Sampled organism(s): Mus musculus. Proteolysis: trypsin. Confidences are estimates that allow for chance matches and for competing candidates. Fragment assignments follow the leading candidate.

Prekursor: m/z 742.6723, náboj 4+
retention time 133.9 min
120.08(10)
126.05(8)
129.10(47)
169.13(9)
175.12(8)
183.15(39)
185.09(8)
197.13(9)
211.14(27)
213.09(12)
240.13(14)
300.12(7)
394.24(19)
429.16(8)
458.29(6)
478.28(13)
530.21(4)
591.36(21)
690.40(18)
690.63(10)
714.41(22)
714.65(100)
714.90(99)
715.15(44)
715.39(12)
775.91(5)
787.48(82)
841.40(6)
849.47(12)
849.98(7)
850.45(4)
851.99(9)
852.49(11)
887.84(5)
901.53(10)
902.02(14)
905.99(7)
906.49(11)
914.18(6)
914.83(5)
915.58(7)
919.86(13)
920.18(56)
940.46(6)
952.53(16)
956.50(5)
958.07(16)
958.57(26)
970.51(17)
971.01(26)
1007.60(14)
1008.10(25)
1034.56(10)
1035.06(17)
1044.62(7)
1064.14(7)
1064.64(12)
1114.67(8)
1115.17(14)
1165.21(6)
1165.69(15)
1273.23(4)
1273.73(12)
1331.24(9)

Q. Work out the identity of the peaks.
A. 175.12 [y1+ +R], 478.28 [y4+ +GFV], 591.36 [y5+ +L], 787.48 [y7+ +PV], 394.24 [y7++], 915.58 [y8+ +K], 458.29 [y8++], 1044.62 [y9+ +E], 851.99 [y15++], 901.53 [y16++ +V], 958.07 [y17++ +L], 1007.60 [y18++ +V], 1064.14 [y19++ +L], 1114.67 [y20++ +T], 1273.23 [y23++ +SET], 211.14 [b2+ +IP], 841.40 [b8+], 905.99 [b17++], 183.15 [a2+], 300.12 [internal PDS], 429.16 [internal PDSE], 530.21 [internal PDSET], 120.08 [immonium F], 852.49 [y15++ iso1], 902.02 [y16++ iso1], 906.49 [b17++ iso1], 958.57 [y17++ iso1], 1008.10 [y18++ iso1], 1064.64 [y19++ iso1], 1115.17 [y20++ iso1], 1273.73 [y23++ iso1]

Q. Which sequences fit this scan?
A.
1) IPPDSETTLVLVGRANFLEKPVLGFVR (prob. 99%)